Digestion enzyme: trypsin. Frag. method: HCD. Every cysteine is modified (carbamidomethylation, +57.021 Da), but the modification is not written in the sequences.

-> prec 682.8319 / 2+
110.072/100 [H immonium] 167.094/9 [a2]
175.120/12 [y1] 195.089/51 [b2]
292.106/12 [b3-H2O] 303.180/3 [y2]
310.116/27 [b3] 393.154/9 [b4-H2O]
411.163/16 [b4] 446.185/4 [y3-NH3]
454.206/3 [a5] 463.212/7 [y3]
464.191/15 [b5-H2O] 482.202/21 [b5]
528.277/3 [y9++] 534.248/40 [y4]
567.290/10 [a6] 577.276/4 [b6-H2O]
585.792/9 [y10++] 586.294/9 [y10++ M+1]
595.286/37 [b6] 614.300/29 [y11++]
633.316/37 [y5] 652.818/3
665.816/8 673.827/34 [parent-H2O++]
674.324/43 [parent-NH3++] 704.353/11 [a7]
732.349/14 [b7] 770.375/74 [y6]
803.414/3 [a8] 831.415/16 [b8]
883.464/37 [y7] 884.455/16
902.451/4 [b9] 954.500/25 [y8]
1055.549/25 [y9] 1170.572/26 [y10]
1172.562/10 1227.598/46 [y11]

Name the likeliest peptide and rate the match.
HGDTALHVACQR
Reliability: very high

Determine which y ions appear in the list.
y1, y2, y3, y4, y5, y6, y7, y8, y9, y10 and y11.

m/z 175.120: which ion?
The peak at m/z 175.120 comes from y1, that is, the last residue (R), charge 1+.

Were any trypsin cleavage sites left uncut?
It has none.

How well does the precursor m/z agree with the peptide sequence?
Calculation gives m/z 682.8280, hence an error of +5.7 ppm.